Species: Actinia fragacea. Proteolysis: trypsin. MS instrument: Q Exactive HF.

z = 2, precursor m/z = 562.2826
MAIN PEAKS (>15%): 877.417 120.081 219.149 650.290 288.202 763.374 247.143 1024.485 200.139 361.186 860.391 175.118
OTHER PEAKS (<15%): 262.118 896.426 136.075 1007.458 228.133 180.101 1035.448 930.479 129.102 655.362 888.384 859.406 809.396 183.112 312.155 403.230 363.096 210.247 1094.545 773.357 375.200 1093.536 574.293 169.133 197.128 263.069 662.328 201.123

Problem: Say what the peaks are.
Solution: 175.118 [y1], 288.202 [y2], 403.230 [y3], 650.290 [y5], 763.374 [y6], 877.417 [y7], 1024.485 [y8], 247.143 [b2], 361.186 [b3], 859.406 [y7-H2O], 860.391 [y7-NH3], 1007.458 [y8-NH3], 219.149 [a2], 183.112 [internal LS-H2O], 200.139 [internal NL-CO], 201.123 [internal LS], 228.133 [internal NL], 262.118 [internal FN], 363.096 [internal SC[Carbamidomethyl]D], 375.200 [internal FNL], 120.081 [immonium F]

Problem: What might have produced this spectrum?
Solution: VFNLSC[Carbamidomethyl]DLR 0.99

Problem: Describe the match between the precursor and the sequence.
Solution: The calculated m/z equals 562.2819; accordingly, the error equals +1.3 ppm.

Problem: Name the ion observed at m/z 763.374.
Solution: m/z 763.374 = y6; the last 6 residues (LSCDLR), charge 1+.

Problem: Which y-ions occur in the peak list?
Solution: y1, y2, y3, y5, y6, y7 and y8.